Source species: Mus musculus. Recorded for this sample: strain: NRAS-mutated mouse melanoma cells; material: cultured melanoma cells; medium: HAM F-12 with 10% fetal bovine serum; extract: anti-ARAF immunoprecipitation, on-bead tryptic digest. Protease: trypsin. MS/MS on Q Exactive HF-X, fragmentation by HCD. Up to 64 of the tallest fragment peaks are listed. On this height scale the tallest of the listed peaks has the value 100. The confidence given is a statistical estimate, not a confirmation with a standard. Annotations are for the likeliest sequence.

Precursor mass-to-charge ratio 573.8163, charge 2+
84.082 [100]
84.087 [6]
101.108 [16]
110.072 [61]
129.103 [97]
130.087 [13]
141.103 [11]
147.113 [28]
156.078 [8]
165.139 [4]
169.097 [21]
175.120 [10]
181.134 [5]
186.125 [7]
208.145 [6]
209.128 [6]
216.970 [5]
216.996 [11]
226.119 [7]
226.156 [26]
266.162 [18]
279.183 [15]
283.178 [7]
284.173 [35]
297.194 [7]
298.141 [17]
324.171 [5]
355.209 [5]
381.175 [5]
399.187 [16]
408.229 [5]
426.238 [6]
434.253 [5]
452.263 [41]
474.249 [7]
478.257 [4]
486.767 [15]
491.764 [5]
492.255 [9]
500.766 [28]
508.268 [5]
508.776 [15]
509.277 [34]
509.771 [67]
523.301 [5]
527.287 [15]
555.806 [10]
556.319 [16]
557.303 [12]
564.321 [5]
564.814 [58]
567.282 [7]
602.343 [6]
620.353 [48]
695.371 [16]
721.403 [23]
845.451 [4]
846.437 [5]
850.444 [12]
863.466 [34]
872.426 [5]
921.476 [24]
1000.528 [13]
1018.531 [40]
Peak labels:
147.113: y1+
284.173: y2+
355.209: y3+
452.263: y4+
523.301: y5+
620.353: y6+
721.403: y7+
850.444: y8+
921.476: y9+
1018.531: y10+
509.771: y10++
226.156: b2+
297.194: b3+
426.238: b4+
527.287: b5+
695.371: b7+
863.466: b9+
1000.528: b10+
500.766: b10++
129.103: y1-H2O+
130.087: y1-NH3+
266.162: y2-H2O+
434.253: y4-H2O+
208.145: b2-H2O+
209.128: b2-NH3+
279.183: b3-H2O+
408.229: b4-H2O+
509.277: b5-H2O+
845.451: b9-H2O+
846.437: b9-NH3+
491.764: b10-H2O++
492.255: b10-NH3++
101.108: a1+
564.814: precursor-H2O++
141.103: int(PA-CO)
169.097: int(PA)
298.141: int(PAE)
399.187: int(PAET)
474.249: int(PAPAH)
567.282: int(PAETPA)
84.082: Imm-K-NH3
110.072: Imm-H
Candidate sequences:
#1 KPAETPAPAHK - 0.99
PTMs: none | Chemical formula: C51H83N15O15 | Calculated mass: 1145.6193 Da | Precursor error: -1.1 ppm | Cleavages seen: 10 of 10 | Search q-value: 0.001 | From protein: Dihydrolipoyllysine-residue succinyltransferase component of 2-oxoglutarate dehydrogenase complex, mitochondrial (Dlst, Q9D2G2) | Observed mass: 1145.618 Da | Termini: one end was not made by the enzyme